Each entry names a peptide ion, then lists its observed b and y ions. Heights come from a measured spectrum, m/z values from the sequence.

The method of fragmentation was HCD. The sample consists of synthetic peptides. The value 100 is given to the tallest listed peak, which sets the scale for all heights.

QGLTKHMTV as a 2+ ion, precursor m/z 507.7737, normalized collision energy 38
110.071 75 H immonium
118.086 36 y1
186.087 22 b2
219.134 100 y2
299.171 14 b3
358.692 6 y6++
449.234 11 b8++
487.233 33 y4
615.328 14 y5
665.373 6 b6
716.376 14 y6
796.413 3 b7
829.460 3 y7
886.482 6 y8

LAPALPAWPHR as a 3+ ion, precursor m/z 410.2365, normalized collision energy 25
175.119 13 y1
185.128 29 b2
205.119 39 y3++
282.181 37 b3
298.159 4 y4++
312.178 9 y2
353.218 4 b4
382.204 38 y6++
409.231 100 y3
438.746 18 y7++
466.302 3 b5
474.264 4 y8++
522.791 32 y9++
558.309 4 y10++
595.310 11 y4
666.347 7 y5
763.400 74 y6
876.484 5 y7
947.521 4 y8

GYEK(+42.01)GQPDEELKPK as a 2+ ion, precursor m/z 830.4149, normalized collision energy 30
147.113 7 y1
221.092 20 b2
244.166 2 y2
350.135 12 b3
372.261 70 y3
485.345 16 y4
520.240 21 b4
577.262 8 b5
614.387 6 y5
655.851 13 y11++
705.320 16 b6
720.372 8 y12++
743.430 11 y6
955.509 100 y8
1083.568 6 y9
1140.589 60 y10
1288.569 3 b11
1310.695 11 y11
1439.738 3 y12

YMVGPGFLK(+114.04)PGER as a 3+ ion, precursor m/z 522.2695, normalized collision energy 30
175.119 6 y1
229.622 14 y4++
295.111 20 b2
304.162 1 y2
350.690 6 y5++
361.183 6 y3
394.180 1 b3
407.233 4 y6++
458.236 100 y4
480.767 2 y7++
509.277 1 y8++
557.804 48 y9++
586.315 34 y10++
605.275 2 b6
635.849 15 y11++
700.374 27 y5
701.369 13 y12++
752.344 5 b7
813.458 26 y6
865.428 3 b8
960.526 5 y7
1017.548 9 y8
1114.600 2 y9
1171.622 3 y10

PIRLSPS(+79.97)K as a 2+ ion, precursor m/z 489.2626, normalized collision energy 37
147.113 5 y1
211.144 5 b2
240.668 1 b4++
284.184 16 b5++
332.711 4 b6++
367.245 23 b3
480.329 10 b4
567.361 100 b5
664.414 6 b6

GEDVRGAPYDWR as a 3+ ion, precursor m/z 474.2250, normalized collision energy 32
175.119 7 y1
187.071 14 b2
302.098 2 b3
361.198 100 y2
368.674 20 y5++
391.693 4 b8++
476.225 16 y3
510.754 3 y8++
557.268 3 b5
560.288 24 y9++
614.289 4 b6
617.802 43 y10++
639.289 19 y4
685.326 21 b7
736.341 23 y5
864.400 3 y7